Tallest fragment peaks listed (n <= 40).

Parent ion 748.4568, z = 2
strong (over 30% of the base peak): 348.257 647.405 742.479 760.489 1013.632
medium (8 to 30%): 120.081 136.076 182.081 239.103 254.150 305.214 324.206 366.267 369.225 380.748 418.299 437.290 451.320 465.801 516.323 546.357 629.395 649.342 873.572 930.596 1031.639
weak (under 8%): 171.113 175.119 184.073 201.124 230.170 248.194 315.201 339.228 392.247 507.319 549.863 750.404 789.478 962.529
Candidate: (tmtpro)-LQTLLGTLLGY (0.99)
Formula: C64[13C]7H119N13[15N]2O19; Calculated monoisotopic mass: 1494.8982 Da; Bond coverage: 9 of 10; Observed mass: 1494.899 Da; Order not fixed by the main ion series: none
What each peak is:
182.081 y1
239.103 y2
418.299 b1
546.357 b2
647.405 b3
760.489 b4
873.572 b5
930.596 b6
1031.639 b7
629.395 b3-H2O
742.479 b4-H2O
1013.632 b7-H2O
171.113 LG internal
136.076 imm. Y
305.214 cleaved tag

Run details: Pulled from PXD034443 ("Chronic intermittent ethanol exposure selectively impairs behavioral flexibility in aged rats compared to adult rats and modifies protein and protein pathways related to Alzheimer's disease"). Species sampled: Rattus norvegicus. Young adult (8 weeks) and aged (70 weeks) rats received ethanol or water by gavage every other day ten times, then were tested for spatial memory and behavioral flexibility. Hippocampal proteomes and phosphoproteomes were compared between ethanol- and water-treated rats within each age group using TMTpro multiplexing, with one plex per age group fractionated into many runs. The protease used was trypsin. Acquisition instrument: Q Exactive HF.